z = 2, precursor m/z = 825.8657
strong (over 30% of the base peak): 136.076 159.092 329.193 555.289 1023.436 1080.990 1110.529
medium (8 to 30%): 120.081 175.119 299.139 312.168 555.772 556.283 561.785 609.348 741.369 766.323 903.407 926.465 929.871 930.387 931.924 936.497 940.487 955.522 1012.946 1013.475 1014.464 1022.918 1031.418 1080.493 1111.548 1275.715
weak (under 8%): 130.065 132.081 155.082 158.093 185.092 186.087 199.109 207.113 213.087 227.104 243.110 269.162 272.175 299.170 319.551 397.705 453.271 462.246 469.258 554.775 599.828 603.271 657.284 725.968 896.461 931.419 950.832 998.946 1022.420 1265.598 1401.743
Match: [Acetyl]-DGYYPSGGAWPEPGR 99%
Modifications: acetylation on the N-terminus
Formula: C75H99N19O24
Mass error: +3.5 ppm
Backbone bonds with an ion: 6 of 14
Observed mass: 1649.717 Da
Identified fragments: {"136.076": "Imm-Y", "155.082": "internal PG", "158.093": "y1-NH3", "159.092": "Imm-W", "175.119": "y1", "185.092": "internal PS", "186.087": "internal GGA", "199.109": "internal PE-CO", "227.104": "internal PE", "312.168": "y3-NH3", "329.193": "y3", "397.705": "y7-H2O 2+", "555.289": "y5", "555.772": "y11 2+", "741.369": "y6", "1013.475": "y10", "1110.529": "y11"}

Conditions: The sample originates from Homo sapiens. Spectra were acquired by HCD fragmentation.